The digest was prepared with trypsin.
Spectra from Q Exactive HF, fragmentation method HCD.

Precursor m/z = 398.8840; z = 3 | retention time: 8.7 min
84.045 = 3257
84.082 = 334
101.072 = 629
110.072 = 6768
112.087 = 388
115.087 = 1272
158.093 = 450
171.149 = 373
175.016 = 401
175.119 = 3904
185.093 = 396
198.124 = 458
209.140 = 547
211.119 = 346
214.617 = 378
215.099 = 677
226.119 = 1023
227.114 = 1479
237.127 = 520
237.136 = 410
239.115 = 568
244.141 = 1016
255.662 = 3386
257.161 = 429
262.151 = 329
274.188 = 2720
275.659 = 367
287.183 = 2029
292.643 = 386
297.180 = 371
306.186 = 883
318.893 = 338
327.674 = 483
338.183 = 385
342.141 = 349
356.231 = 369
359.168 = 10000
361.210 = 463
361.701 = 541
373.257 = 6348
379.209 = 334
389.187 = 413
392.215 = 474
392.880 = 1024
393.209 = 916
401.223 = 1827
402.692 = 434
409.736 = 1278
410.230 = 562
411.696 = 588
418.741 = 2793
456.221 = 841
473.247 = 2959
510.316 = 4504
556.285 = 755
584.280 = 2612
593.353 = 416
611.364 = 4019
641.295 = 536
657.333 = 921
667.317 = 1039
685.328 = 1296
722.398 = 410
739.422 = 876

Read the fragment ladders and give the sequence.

Precursor: m/z 398.8840; charge: 3+; neutral mass: 1193.630 Da.

The y ladder begins at 19.018 (water plus a proton) and is read from the C-terminus:
y1 175.119: +156.101 = R
y2 274.188: +99.069 = V
y3 373.257: +99.069 = V
y4 510.316: +137.059 = H
y5 611.364: +101.048 = T
y6 739.422: +128.058 = Q
Subtract the last y ion from the whole peptide (MH+): 455.22 = an unread stretch

Starting from a proton (1.007), the b series reads from the N-terminus:
b2 244.141: +243.134 = a gap consistent with D + K, or R + S
b3 359.168: +115.027 = D
b4 456.221: +97.053 = P
b5 584.280: +128.059 = Q
b6 685.328: +101.048 = T

These singly charged ions give only part of the sequence: [243.134]DPQTHVVR.

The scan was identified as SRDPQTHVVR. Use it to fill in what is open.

SR weighs 243.133, for the gap of 243.134.
Peptide mass: 1193.627 Da (calculated).

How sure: firm
Peaks accounted for: 84.045: Q-NH3 immonium, 101.072: Q immonium, 110.072: H immonium, 112.087: R-NH3 immonium, 158.093: y1-NH3, 175.119: y1, 198.124: int. PQ-CO, 209.140: int. HV-CO, 211.119: int. TH-CO, 226.119: int. PQ, 227.114: b2-NH3, 237.136: int. HV, 239.115: int. TH, 244.141: b2, 255.662: y4(2+), 257.161: y2-NH3, 274.188: y2, 292.643: b5(2+), 297.180: y5-H2O(2+), 306.186: y5(2+), 338.183: int. THV, 342.141: b3-NH3, 356.231: y3-NH3, 359.168: b3, 361.210: y6-H2O(2+), 361.701: y6-NH3(2+), 373.257: y3, 392.880: precursor-H2O(3+), 393.209: precursor-NH3(3+), 402.692: b7-H2O(2+), 409.736: y7-H2O(2+), 410.230: y7-NH3(2+), 411.696: b7(2+), 418.741: y7(2+), 456.221: b4, 510.316: y4, 556.285: a5, 584.280: b5, 593.353: y5-H2O, 611.364: y5, 657.333: a6, 667.317: b6-H2O, 685.328: b6, 722.398: y6-NH3, 739.422: y6